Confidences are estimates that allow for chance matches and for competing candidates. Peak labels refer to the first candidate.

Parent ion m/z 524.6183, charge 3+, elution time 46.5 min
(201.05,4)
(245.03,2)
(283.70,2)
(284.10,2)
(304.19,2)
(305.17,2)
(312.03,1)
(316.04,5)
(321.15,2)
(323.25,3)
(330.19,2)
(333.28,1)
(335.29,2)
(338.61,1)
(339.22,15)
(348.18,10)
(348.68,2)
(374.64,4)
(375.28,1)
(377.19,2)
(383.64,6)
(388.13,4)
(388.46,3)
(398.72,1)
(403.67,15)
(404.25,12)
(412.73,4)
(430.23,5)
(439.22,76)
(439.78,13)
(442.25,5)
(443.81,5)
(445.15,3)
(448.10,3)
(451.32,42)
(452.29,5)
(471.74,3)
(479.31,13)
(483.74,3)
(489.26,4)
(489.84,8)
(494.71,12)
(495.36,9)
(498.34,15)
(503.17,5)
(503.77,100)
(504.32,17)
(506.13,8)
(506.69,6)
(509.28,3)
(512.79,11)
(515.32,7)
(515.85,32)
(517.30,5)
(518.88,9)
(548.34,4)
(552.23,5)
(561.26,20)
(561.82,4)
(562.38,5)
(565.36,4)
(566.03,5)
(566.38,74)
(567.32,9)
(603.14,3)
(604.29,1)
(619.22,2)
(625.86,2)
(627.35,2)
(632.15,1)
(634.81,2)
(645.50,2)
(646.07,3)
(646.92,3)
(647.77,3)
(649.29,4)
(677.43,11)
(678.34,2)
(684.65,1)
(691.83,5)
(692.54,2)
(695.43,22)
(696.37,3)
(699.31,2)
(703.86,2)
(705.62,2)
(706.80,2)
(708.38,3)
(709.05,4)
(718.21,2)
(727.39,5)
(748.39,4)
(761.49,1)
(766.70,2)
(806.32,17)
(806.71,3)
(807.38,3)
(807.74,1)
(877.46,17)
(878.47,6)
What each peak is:
451.32	y1 +K(tmtpro)
566.38	y2 +D
695.43	y3 +E
348.18	y3++
506.13	y6++ +DEA
404.25	b1 +(tmtpro)-V
677.43	b4 +SAD
339.22	b4++
806.32	b5 +E
403.67	b5++
877.46	b6 +A
439.22	b6++
503.77	b7++ +E
561.26	b8++ +D
548.34	y2-H2O
494.71	b7-H2O++
518.88	precursor-H2O+++
452.29	y1 isotope
567.32	y2 isotope
696.37	y3 isotope
Proposed peptides:
  (tmtpro)-VSADEAEDK(tmtpro) (confidence 99%)
PTMs: a TMTpro tag on the N-terminus and a TMTpro tag on K9 | Monoisotopic mass: 1570.8336 Da | Mass error: -0.3 ppm | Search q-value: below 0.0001 | From protein: CobN component of cobalt chelatase involved in B12 biosynthesis (KY5_6081c, A0A291QHA5) | Residues: 786-794 | Order taken from the database: S2-A3

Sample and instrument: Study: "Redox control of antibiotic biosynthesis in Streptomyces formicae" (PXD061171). Species sampled: Streptomyces formicae. Sample details: material: whole-cell biomass; medium: SFM agar; time: 5 days growth. Protein digestion was performed with trypsin. Note that the data were acquired on Orbitrap Eclipse with CID fragmentation. Fragment masses are of low resolution, good to about 0.5 m/z.